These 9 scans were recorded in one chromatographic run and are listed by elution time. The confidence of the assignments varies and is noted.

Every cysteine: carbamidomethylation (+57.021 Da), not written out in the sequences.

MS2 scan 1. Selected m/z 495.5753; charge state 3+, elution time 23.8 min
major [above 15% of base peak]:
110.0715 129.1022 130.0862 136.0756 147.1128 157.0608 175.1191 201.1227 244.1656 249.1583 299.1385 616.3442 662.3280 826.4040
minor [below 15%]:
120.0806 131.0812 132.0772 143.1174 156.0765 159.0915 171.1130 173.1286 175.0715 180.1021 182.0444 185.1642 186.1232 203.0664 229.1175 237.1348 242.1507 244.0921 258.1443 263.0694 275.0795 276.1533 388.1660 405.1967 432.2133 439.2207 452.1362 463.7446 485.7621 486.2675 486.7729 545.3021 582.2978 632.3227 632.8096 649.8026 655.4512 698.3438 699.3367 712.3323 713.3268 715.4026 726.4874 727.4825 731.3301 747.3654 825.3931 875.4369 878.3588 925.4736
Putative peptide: SDQDIVQGHVEEK isolated at M+1
Match confidence: 99%
Intensity explained: 31%
Residues whose order the peaks leave open: S1-D2, Q3-I5, G8-V10
Peak labels: y1 = 147.1128, y2 = 276.1533, y3 = 405.1967, y6 = 698.3438, y7 = 826.4040, y8 = 925.4736, b2 = 203.0664, y1-H2O = 129.1022, y1-NH3 = 130.0862, y2-H2O = 258.1443, y3-NH3 = 388.1660, y11-H2O(2+) = 632.3227, y11-NH3(2+) = 632.8096, a2 = 175.0715, immonium H = 110.0715

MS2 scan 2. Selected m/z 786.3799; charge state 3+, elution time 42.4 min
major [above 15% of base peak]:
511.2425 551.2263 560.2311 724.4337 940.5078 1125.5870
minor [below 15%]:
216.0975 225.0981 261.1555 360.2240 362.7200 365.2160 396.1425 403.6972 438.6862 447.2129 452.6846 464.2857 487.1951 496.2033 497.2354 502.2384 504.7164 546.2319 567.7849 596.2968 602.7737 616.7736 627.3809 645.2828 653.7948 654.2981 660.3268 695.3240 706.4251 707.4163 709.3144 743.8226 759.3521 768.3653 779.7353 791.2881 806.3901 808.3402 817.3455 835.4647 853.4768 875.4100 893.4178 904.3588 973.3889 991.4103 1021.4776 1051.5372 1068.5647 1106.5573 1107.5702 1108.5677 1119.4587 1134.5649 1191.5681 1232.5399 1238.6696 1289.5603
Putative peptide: SHS[Phospho]RENLSQIGQSEPPGLVNK
Match confidence: 95%
Error: +0.3 ppm
Intensity explained: 86%
Residues whose order the peaks leave open: S1-H2, S3-N6, P16-L18, N20-K21
Peak labels: y2 = 261.1555, y3 = 360.2240, y6 = 627.3809, y7 = 724.4337, y7(2+) = 362.7200, y8 = 853.4768, y9 = 940.5078, y10 = 1068.5647, y11 = 1125.5870, y12 = 1238.6696, b2 = 225.0981, b6 = 791.2881, b6(2+) = 396.1425, b7 = 904.3588, b7(2+) = 452.6846, b8(2+) = 496.2033, b9 = 1119.4587, b9(2+) = 560.2311, b10 = 1232.5399, b10(2+) = 616.7736, b11 = 1289.5603, b11(2+) = 645.2828, b12(2+) = 709.3144, b14(2+) = 817.3455, y8-H2O = 835.4647, y10-NH3 = 1051.5372, y11-H2O = 1107.5702, y11-NH3 = 1108.5677, b7-H3PO4 = 806.3901, b7-H3PO4(2+) = 403.6972, b8-H3PO4 = 893.4178, b8-H2O = 973.3889, b8-H3PO4(2+) = 447.2129, b8-H2O(2+) = 487.1951, b9-H3PO4 = 1021.4776, b9-H3PO4(2+) = 511.2425, b9-H2O(2+) = 551.2263, b10-H3PO4 = 1134.5649, b10-H3PO4(2+) = 567.7849, b11-H3PO4(2+) = 596.2968, b12-H3PO4(2+) = 660.3268, b13-H2O(2+) = 743.8226, b14-H3PO4(2+) = 768.3653, b14-H2O(2+) = 808.3402, internal-SQ = 216.0975, internal-PPGL = 365.2160, internal-PPGLV = 464.2857

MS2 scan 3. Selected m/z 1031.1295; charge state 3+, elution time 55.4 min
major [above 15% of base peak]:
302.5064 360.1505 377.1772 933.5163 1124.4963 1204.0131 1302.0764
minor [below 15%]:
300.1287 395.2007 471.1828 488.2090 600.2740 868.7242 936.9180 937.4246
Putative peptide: STNGQPVCTCLPNYIGEPPQCRPECR isolated at M+1
Match confidence: 60%
Lower-ranked matches: something unlisted (40%)
Peak labels: y9(2+) = 600.2740, y15(2+) = 936.9180, y19(2+) = 1204.0131, y21(2+) = 1302.0764, b4 = 360.1505, b5 = 488.2090, b5-NH3 = 471.1828, internal-NGQ = 300.1287, y15(2+) isotope = 937.4246

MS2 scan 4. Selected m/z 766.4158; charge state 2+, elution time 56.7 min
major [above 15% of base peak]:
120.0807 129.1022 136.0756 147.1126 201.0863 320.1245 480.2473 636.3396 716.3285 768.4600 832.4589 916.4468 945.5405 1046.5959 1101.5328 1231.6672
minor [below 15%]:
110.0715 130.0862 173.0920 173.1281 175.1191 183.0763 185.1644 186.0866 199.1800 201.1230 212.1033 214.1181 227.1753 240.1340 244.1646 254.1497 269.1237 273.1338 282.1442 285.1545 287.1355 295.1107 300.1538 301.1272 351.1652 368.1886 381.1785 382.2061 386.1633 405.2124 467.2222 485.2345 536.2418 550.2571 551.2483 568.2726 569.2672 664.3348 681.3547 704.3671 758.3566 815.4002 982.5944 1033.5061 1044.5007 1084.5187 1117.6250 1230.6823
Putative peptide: EAVNATLPVGVVM[Oxidation]SK isolated at M+1
Match confidence: 99%
Intensity explained: 57%
Protein match: deoxyribose-phosphate aldolase (100113522, A0A7M7LR85)
Residues whose order the peaks leave open: E1-A2, P8-V9, G10-V11, M13-S14
Peak labels: y1 = 147.1126, y3 = 381.1785, y4 = 480.2473, y6 = 636.3396, y8 = 832.4589, y9 = 945.5405, y10 = 1046.5959, y11 = 1117.6250, y12 = 1231.6672, b2 = 201.0863, b3 = 300.1538, b5 = 485.2345, y1-H2O = 129.1022, y1-NH3 = 130.0862, y8-CH4SO = 768.4600, y10-CH4SO = 982.5944, b2-H2O = 183.0763, b3-H2O = 282.1442, b5-H2O = 467.2222, b6-H2O = 568.2726, b7-H2O = 681.3547, a2 = 173.0920, internal-NA = 186.0866, internal-VN = 214.1181, internal-PVG = 254.1497, internal-NAT-H2O = 269.1237, internal-AVN = 285.1545, internal-NAT = 287.1355

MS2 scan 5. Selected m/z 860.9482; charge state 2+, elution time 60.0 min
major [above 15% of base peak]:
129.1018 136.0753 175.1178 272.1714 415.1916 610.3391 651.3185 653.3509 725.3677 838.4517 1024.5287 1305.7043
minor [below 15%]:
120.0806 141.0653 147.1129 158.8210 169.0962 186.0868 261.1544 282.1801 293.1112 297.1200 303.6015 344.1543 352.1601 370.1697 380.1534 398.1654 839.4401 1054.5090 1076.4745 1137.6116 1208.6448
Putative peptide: GTANAPALWIDGGIHAR isolated at M+1
Match confidence: 99%
Intensity explained: 65%
Residues whose order the peaks leave open: G1-N4, G12-A16
Peak labels: y1 = 175.1178, y6 = 610.3391, y7 = 725.3677, y8 = 838.4517, y9 = 1024.5287, y10 = 1137.6116, y11 = 1208.6448, y12 = 1305.7043, y12(2+) = 653.3509, b4 = 344.1543, b5 = 415.1916, b2-H2O = 141.0653, b5-NH3 = 398.1654, internal-AP = 169.0962, internal-AN = 186.0868, internal-PAL = 282.1801

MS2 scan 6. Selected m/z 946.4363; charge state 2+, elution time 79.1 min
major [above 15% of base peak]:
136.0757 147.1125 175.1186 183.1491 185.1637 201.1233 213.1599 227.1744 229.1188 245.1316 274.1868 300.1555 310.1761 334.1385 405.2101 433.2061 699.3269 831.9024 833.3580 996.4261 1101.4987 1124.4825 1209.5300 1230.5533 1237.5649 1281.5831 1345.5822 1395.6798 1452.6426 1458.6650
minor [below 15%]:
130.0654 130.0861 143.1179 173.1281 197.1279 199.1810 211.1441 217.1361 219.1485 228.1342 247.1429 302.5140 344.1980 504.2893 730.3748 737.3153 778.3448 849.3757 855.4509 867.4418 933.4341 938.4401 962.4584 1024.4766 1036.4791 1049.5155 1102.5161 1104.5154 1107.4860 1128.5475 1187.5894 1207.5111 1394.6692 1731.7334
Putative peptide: ADFVLDESM[Oxidation]TDDLIYK isolated at M+1
Match confidence: 99%
Intensity explained: 36%
Residues whose order the peaks leave open: A1-F3, S8-M9, T10-I14
Peak labels: y1 = 147.1125, y2 = 310.1761, y7 = 867.4418, y9 = 1101.4987, y10 = 1230.5533, y11 = 1345.5822, y12 = 1458.6650, b3 = 334.1385, b4 = 433.2061, y1-NH3 = 130.0861, y11-CH4SO = 1281.5831, y12-CH4SO = 1394.6692, a4 = 405.2101, immonium Y = 136.0757, y12-CH4SO isotope = 1395.6798

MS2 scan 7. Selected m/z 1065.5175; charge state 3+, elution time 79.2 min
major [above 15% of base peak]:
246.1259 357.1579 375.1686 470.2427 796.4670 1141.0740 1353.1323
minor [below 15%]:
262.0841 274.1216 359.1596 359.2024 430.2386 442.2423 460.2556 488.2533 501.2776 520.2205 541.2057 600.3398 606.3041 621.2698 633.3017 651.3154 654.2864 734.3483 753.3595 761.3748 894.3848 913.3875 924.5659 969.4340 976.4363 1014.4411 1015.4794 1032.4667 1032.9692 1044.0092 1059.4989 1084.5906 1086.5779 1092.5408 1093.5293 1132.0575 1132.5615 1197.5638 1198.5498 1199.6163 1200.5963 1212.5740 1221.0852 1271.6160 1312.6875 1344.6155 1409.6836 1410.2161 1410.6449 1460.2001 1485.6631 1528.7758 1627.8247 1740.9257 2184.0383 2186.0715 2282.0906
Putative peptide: CLTIYTCPPGCELVSELDCKPVVAAPSR isolated at M+2
Match confidence: 99%
Intensity explained: 82%
Residues whose order the peaks leave open: C1-L2, G10-E12, S15-E16, P21-V22, P26-R28
Peak labels: y3 = 359.2024, y4 = 430.2386, y5 = 501.2776, y6 = 600.3398, y8 = 796.4670, y9 = 924.5659, y10 = 1084.5906, y11 = 1199.6163, y12 = 1312.6875, y14 = 1528.7758, y15 = 1627.8247, y16 = 1740.9257, y19(2+) = 1044.0092, y20(2+) = 1092.5408, y21(2+) = 1141.0740, y22(2+) = 1221.0852, y23(2+) = 1271.6160, y24(2+) = 1353.1323, y25(2+) = 1409.6836, y26(2+) = 1460.2001, b2 = 274.1216, b3 = 375.1686, b4 = 488.2533, b5 = 651.3154, y21-H2O(2+) = 1132.0575, y21-NH3(2+) = 1132.5615, y22-NH3(2+) = 1212.5740, y24-NH3(2+) = 1344.6155, b3-H2O = 357.1579, b4-H2O = 470.2427, b5-H2O = 633.3017, b6-H2O = 734.3483, b7-H2O = 894.3848, a2 = 246.1259, a4 = 460.2556, internal-TC = 262.0841, internal-PPGCE = 541.2057, internal-PPGCEL = 654.2864

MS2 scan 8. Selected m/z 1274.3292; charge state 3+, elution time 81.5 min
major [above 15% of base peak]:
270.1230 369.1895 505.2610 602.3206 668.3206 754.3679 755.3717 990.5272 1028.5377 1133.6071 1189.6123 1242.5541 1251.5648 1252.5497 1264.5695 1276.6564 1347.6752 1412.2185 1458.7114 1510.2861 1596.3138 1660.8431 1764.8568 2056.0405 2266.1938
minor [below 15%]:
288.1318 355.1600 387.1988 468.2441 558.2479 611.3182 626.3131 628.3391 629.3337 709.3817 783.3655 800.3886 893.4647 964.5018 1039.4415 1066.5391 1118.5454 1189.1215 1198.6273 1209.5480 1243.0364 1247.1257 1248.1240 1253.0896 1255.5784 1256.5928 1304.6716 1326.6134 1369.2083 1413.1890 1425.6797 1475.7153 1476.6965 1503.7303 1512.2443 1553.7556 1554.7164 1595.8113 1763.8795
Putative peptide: WTVLEGNPVSQDVQPIPQEILQAGTQPPKYPSSSK isolated at M+2
Match confidence: 90%
Intensity explained: 66%
Protein match: Suppressor of G2 allele of SKP1 (100113998, A0A7M7HAG6)
Residues whose order the peaks leave open: W1-T2, L4-E5, G6-N7, P8-V9, S10-Q11, P15-I16, P17-L21, G24-Q26, P28-K29, P31-K35
Peak labels: y5 = 505.2610, y6 = 668.3206, y8 = 893.4647, y9 = 990.5272, y12 = 1276.6564, y13 = 1347.6752, y14 = 1475.7153, y19 = 2056.0405, y19(2+) = 1028.5377, y21 = 2266.1938, y21(2+) = 1133.6071, y24(2+) = 1304.6716, y26(2+) = 1412.2185, y28(2+) = 1510.2861, y30(2+) = 1595.8113, b2 = 288.1318, b3 = 387.1988, b5 = 629.3337, b7 = 800.3886, b12 = 1326.6134, b13 = 1425.6797, b14 = 1553.7556, b16 = 1763.8795, y14-NH3 = 1458.7114, y22-NH3(2+) = 1189.1215, b2-H2O = 270.1230, b3-H2O = 369.1895, b5-H2O = 611.3182, b7-NH3 = 783.3655, b10-NH3 = 1066.5391, internal-PQE = 355.1600, internal-IPQE = 468.2441, internal-PVSQDV = 626.3131, internal-PQEILQ = 709.3817, y30(2+) isotope = 1596.3138

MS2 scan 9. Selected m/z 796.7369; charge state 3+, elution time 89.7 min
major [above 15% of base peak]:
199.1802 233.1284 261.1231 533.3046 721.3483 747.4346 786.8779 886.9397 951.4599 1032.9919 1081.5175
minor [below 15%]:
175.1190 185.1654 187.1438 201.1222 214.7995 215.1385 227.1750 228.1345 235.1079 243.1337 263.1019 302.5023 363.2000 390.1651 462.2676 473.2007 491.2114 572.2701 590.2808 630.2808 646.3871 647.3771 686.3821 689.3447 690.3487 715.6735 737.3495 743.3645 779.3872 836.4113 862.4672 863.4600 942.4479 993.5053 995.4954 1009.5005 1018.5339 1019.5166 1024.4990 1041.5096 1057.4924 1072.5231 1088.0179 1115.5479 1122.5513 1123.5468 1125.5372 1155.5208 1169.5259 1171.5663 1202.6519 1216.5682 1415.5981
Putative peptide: LIPYETVVSELEMDTIAVSTR, carrying a sodium ion in place of a proton (+21.982 Da) at an undetermined site
Match confidence: 90%
Protein match: Presequence protease, mitochondrial (100120144, A0A7M7G4T9)
Peak labels: y1 = 175.1190, y3 = 363.2000, y4 = 462.2676, y5 = 533.3046, y6 = 646.3871, y7 = 747.4346, y8 = 862.4672, y9 = 993.5053, y13(2+) = 737.3495, y14(2+) = 786.8779, y15(2+) = 836.4113, y16(2+) = 886.9397, y17(2+) = 951.4599, y18(2+) = 1032.9919, y19(2+) = 1081.5175, y19(3+) = 721.3483, b2 = 227.1750, y17-H2O(2+) = 942.4479, y19-H2O(2+) = 1072.5231, a2 = 199.1802, internal-TI-CO = 187.1438, internal-TV = 201.1222, internal-TI = 215.1385, internal-PY-CO = 233.1284, internal-EL = 243.1337, internal-PY = 261.1231, internal-PYE = 390.1651, internal-PYET = 491.2114, internal-PYETV = 590.2808

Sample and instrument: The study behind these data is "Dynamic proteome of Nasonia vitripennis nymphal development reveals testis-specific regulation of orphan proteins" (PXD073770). Sample from Nasonia vitripennis. Proteomic profiling of heads, legs and testes of Nasonia vitripennis males across four successive pupal stages (white, red-eyed white, bicolor, black nymph), with a focus on testis differentiation. Each tissue and stage was sampled as three independent pools of 64 wasps. The protease here was trypsin. Instrument | Q Exactive HF.